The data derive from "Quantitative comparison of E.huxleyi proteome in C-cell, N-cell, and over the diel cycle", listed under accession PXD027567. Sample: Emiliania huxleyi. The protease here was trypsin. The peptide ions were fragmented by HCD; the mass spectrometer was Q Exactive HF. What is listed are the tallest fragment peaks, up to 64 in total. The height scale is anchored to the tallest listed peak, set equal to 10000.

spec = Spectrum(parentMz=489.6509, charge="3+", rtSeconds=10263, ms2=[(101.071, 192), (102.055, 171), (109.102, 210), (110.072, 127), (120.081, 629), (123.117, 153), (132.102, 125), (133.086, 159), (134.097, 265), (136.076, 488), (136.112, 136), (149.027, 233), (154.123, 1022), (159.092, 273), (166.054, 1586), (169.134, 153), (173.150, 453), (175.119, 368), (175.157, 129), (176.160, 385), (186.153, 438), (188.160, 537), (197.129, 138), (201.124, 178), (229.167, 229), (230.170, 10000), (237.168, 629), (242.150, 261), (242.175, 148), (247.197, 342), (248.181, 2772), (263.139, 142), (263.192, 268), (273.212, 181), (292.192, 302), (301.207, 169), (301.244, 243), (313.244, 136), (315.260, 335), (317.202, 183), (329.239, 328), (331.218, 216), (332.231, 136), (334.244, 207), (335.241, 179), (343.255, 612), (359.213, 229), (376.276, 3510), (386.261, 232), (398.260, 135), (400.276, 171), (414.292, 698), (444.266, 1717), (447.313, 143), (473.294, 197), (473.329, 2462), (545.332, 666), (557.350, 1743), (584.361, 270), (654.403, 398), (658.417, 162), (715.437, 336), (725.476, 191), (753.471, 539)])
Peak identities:
m/z 376.276: y1 +K(tmt)
m/z 473.329: y2 +P
m/z 237.168: y2 2+
m/z 329.239: b1 +(tmt)-V
m/z 444.266: b2 +D
m/z 557.350: b3 +L
m/z 654.403: b4 +P
m/z 753.471: b5 +V
m/z 584.361: y3-NH3
m/z 301.244: a1
m/z 725.476: a5
m/z 101.071: imm(Q)
m/z 230.170: tag ion
Putative peptide: (tmt)-VDLPVLQPK(tmt)
Assignment confidence: very strong
Mods: a TMT 6/10/11-plex tag on the N-terminus and a TMT 6/10/11-plex tag on K9; Elemental formula: C63[13C]8H121N13[15N]2O17; Precursor mass error: +2.4 ppm; Intensity explained: 55%; Bond coverage: 7 of 8